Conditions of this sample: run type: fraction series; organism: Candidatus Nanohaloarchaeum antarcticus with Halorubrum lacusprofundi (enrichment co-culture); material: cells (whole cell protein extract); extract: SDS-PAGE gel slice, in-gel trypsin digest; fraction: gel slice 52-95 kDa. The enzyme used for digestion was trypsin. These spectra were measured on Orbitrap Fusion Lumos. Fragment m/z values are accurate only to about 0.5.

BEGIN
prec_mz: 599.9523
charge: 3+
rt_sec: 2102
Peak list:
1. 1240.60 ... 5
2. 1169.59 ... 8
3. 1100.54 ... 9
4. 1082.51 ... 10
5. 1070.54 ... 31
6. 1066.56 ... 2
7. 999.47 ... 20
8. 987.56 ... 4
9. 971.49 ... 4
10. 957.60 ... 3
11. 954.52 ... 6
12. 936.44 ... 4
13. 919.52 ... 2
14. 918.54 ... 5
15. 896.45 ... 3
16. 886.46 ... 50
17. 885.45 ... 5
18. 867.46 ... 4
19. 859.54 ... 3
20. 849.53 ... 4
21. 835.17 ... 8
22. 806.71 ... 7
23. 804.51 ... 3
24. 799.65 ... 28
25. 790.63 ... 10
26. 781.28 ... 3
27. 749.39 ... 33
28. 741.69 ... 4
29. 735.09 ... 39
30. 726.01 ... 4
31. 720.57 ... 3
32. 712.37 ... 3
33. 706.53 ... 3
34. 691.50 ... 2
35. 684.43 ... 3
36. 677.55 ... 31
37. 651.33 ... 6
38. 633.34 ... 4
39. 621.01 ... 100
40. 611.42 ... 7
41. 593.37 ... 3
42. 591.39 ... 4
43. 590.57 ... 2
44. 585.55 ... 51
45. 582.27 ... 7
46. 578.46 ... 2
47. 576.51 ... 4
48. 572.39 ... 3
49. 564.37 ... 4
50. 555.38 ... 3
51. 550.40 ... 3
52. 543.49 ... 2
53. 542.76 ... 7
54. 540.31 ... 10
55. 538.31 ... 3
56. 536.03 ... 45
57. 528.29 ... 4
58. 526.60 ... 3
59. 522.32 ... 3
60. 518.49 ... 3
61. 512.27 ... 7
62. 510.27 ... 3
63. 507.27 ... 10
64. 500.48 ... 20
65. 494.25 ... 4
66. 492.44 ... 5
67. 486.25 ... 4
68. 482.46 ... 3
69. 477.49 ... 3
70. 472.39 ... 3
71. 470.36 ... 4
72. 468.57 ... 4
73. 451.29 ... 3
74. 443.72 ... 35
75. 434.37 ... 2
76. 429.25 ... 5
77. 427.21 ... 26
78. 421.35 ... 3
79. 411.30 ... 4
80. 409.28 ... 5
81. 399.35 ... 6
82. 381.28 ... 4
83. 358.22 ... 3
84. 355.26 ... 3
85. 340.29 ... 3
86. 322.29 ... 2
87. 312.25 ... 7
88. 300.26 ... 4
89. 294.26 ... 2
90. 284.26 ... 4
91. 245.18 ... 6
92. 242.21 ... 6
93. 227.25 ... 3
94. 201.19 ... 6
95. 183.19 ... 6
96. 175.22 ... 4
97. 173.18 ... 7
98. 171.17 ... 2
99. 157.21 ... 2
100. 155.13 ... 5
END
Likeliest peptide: EAEDLAVALHEIC(+57.02)GDR
Probability correct: 99%
Competing matches: none
PTMs: carbamidomethylation on C13
Formula: C74H120N22O28S
Monoisotopic mass: 1796.8363 Da
Explained intensity: 65%
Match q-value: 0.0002
Observed mass: 1796.835 Da
Assigned peaks:
mz,ion
621.01,y11++
585.55,y10++
886.46,y7+
536.03,y9++
735.09,y13++
443.72,y7++
749.39,y6+
677.55,y12++
1070.54,y9+
799.65,y14++
427.21,b4-H2O+
500.48,y8++
999.47,y8+
790.63,y14-H2O++
540.31,b5-H2O+
507.27,y4+
1169.59,y10+
835.17,y15++
173.18,a2+
201.19,b2+
1240.60,y11+
175.22,y1+
157.21,y1-H2O+